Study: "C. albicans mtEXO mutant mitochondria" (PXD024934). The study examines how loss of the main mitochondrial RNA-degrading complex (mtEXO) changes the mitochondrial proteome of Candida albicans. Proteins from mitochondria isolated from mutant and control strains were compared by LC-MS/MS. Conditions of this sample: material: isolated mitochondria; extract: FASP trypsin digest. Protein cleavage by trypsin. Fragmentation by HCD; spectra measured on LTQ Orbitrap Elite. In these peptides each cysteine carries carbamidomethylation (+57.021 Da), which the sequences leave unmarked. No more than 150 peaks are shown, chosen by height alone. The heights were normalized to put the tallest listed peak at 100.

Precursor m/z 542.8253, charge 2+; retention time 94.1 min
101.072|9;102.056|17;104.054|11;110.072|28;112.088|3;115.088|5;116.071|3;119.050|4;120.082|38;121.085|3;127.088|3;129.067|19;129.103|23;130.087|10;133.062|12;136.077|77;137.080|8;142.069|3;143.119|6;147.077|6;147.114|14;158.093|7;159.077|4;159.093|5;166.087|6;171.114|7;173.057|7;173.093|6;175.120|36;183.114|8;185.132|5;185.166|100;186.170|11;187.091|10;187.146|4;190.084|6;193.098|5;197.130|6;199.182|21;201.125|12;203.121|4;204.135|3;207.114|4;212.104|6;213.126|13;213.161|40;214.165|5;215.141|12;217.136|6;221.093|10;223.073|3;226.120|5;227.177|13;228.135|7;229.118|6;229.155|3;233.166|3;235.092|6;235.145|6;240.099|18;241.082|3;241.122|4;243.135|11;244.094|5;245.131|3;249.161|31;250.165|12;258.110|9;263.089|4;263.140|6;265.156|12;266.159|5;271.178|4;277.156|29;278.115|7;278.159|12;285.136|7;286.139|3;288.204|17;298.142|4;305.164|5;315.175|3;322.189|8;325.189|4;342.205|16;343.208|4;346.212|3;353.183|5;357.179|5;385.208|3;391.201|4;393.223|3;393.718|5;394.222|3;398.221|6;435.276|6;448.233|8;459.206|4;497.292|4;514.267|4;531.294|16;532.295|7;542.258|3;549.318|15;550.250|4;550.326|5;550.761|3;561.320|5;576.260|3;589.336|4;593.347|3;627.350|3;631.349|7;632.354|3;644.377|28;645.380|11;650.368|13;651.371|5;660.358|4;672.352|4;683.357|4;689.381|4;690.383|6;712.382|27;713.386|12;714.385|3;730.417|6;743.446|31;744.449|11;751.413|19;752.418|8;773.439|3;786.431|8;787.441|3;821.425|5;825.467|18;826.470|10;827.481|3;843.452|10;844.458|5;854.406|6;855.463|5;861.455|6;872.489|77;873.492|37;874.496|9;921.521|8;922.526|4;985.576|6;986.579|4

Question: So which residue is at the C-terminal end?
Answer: Arginine, i.e. R.

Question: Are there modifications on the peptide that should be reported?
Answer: Nope.

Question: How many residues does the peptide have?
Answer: A total of 9 residues.

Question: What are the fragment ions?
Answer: imm(E) 102.06, imm(R-NH3) 112.09, y1-NH3 158.09, y1 175.12, a2 185.17, a2+i 186.17, b2 213.16, b2+i 214.17, y2-NH3 271.18, y2 288.20, b3 342.21, b3+i 343.21, int. LNE 357.18, y4-NH3 514.27, y4 531.29, y4+i 532.30, y5-NH3 627.35, y5 644.38, y5+i 645.38, y6 743.45, y6+i 744.45, y7-NH3 855.46, y7 872.49, y7+i 873.49, y7+2i 874.50, y8 985.58, y8+i 986.58

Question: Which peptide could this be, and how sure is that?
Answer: VIEVLNELR
Conf.: 0.99
Competing matches: -
Probable second peptide in the scan: EQIYNIFR, charge 2, m/z 541.79; its peaks: b2 258.11, y2 322.19, y3 435.28, y4 549.32, y5 712.38, y6 825.47